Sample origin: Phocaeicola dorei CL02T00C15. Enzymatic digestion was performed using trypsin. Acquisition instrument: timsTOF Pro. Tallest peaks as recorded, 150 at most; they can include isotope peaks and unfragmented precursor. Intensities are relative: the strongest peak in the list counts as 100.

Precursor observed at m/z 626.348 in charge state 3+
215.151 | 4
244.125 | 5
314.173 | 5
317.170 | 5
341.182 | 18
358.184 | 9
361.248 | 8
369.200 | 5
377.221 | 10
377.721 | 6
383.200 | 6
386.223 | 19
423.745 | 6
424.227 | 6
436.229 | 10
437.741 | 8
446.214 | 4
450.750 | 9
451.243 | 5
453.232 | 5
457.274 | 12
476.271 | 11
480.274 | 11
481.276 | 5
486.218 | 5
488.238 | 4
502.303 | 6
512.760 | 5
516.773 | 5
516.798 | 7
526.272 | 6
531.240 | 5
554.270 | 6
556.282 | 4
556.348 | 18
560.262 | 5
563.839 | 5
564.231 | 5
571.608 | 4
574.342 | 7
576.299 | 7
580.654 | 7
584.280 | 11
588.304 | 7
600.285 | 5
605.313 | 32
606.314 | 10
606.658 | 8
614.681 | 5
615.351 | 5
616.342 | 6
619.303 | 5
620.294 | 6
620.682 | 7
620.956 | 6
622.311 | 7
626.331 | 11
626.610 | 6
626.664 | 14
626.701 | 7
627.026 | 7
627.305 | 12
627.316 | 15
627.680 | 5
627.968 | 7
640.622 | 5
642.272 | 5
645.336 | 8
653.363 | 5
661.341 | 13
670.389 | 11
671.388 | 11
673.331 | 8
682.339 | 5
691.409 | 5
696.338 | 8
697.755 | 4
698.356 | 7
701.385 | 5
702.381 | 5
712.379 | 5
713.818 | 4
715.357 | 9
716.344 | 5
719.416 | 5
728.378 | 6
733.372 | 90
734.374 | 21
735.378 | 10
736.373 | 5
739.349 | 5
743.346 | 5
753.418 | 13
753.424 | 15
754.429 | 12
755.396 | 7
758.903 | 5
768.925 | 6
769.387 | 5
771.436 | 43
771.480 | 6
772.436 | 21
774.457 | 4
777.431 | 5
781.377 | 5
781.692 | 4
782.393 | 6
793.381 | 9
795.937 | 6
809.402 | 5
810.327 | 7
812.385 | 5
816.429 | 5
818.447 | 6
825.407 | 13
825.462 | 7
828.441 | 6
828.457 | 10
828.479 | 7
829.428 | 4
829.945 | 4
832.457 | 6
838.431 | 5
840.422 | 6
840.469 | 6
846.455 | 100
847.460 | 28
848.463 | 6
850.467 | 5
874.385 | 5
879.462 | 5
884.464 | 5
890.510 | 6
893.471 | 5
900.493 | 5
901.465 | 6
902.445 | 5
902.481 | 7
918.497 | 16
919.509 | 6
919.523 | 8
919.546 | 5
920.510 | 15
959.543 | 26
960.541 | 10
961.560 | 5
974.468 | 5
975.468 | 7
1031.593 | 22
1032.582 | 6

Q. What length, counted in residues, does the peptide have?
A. Peptide length = 16 residues.

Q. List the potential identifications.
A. KNTLVNTFLIQEDITK, 99%

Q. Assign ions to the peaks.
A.
mz,ion
361.248,y3+ +ITK
476.271,y4+ +D
605.313,y5+ +E
733.372,y6+ +Q
846.455,y7+ +I
959.543,y8+ +L
480.274,y8++
661.341,y11++ +NTF
457.274,b4+
556.348,b5+ +V
670.389,b6+ +N
771.436,b7+ +T
386.223,b7++
918.497,b8+ +F
1031.593,b9+ +L
701.385,b12++ +IQE
758.903,b13++ +D
715.357,y6-H2O+
716.344,y6-NH3+
358.184,y6-H2O++
828.441,y7-H2O+
829.428,y7-NH3+
653.363,b6-NH3+
753.424,b7-H2O+
377.221,b7-H2O++
900.493,b8-H2O+
901.465,b8-NH3+
450.750,b8-H2O++
451.243,b8-NH3++
563.839,b10-H2O++
215.151,a2+
890.510,a8+
620.682,precursor-NH3+++
486.218,int IQED
502.303,int FLIQ
377.721,b7-H2O++ 13C
606.314,y5+ 13C
734.374,y6+ 13C
735.378,y6+ 13C2
754.429,b7-H2O+ 13C
772.436,b7+ 13C
847.460,y7+ 13C
848.463,y7+ 13C2
960.541,y8+ 13C

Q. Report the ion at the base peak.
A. The ion y7+ gives the peak at m/z 846.455; it corresponds to the last 7 residues (IQEDITK), charge 1+.

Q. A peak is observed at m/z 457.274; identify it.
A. That peak, m/z 457.274, is b4+: the first 4 residues (KNTL), charge 1+.